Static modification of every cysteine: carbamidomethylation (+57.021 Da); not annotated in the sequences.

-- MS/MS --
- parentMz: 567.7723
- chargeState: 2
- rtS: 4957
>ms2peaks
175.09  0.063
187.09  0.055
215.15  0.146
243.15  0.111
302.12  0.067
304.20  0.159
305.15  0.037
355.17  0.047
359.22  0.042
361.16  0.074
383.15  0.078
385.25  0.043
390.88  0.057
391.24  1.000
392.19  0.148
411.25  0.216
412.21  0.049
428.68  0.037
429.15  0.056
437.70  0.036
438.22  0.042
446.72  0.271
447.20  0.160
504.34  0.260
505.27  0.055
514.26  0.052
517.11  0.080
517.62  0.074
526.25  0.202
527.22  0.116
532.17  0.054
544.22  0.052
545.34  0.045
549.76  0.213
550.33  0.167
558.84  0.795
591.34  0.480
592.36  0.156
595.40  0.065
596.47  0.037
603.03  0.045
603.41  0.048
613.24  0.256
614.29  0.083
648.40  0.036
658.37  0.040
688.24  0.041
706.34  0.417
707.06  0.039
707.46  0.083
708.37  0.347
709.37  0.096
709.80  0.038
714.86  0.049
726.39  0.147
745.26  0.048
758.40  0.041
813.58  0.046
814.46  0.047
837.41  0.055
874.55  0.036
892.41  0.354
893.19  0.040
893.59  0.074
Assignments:
- y3, 391.24
- p-H2O^2+, 558.84
- y5, 591.34
- y6, 706.34
- y7, 892.41
- y7^2+, 446.72
- y4, 504.34
- b5-H2O, 613.24
- b3-H2O, 411.25
- b4-H2O, 526.25
- y2, 304.20
- y5 isotope, 592.36
- y3 isotope, 392.19
- b6-H2O, 726.39
- a2, 215.15
- b2, 243.15
- b5-H2O isotope, 614.29
- y1, 175.09
- b3, 429.15
- y4 isotope, 505.27
- b4, 544.22
- b3-H2O isotope, 412.21
Likeliest peptide: ELWDSLSER
Probability: 99%
Alternatives: -
Elemental formula: C49H75N13O18
Calculated mass: 1133.5353 Da
Precursor mass error: -4.6 ppm
Intensity explained: 65%
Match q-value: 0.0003
Taxon: Prymnesium parvum
Neutral mass: 1133.530 Da
Residues whose order the peaks leave open: E1-L2

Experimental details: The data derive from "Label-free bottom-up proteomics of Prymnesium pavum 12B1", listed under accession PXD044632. The sample originates from Prymnesium parvum. Recorded for this sample: strain: 12B1; material: lyophilized cell pellet; extract: tryptic peptides (urea/SDS lysate). Digestion of the proteins employed trypsin. MS/MS on Orbitrap Fusion, fragmentation by CID. MS2 resolution: low (0.5 m/z tolerance).